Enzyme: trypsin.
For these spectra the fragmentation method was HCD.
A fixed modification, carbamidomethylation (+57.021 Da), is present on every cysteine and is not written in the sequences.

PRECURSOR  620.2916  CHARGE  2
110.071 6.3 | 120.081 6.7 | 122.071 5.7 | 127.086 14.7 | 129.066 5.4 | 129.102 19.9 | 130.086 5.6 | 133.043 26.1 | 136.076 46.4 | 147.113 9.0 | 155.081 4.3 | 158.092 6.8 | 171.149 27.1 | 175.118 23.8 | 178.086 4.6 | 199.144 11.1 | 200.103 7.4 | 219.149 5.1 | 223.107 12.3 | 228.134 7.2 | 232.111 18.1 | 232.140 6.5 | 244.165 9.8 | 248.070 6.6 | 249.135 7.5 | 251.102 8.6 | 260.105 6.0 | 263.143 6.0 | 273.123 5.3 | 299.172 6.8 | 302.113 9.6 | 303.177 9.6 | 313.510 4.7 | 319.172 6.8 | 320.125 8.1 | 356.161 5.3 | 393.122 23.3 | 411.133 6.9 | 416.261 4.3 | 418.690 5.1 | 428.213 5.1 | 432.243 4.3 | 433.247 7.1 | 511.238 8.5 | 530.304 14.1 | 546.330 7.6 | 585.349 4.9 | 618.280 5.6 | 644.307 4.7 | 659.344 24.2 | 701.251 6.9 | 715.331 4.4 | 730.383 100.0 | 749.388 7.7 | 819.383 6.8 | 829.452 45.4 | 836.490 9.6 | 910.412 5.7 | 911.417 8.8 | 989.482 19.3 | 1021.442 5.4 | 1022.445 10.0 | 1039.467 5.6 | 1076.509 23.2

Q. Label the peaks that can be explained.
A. 175.118: y1 +R, 232.140: y2 +G, 303.177: y3 +A, 416.261: y4 +L, 530.304: y5 +N, 659.344: y6 +E, 730.383: y7 +A, 829.452: y8 +V, 989.482: y9 +C, 1076.509: y10 +S, 251.102: b2 +YS, 411.133: b3 +C, 158.092: y1-NH3, 393.122: b3-H2O, 223.107: a2, 129.066: internal-AG, 228.134: internal-NL, 232.111: internal-CV-CO, 248.070: internal-SC, 260.105: internal-CV, 299.172: internal-NLA, 428.213: internal-AENL, 133.043: immonium C(cam), 136.076: immonium Y

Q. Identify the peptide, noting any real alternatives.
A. YSCVAENLAGR (confident, 99%)

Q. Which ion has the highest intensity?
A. What appears at m/z 730.383 is y7, namely the last 7 residues (AENLAGR), charge 1+.

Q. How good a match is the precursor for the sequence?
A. theoretical_mz=620.2930; error=-2.2 ppm.

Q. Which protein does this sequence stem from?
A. Hemicentin-2 (HMCN2, Q8NDA2), residues 2336 to 2346.

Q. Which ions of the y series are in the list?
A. y1, y2, y3, y4, y5, y6, y7, y8, y9 and y10.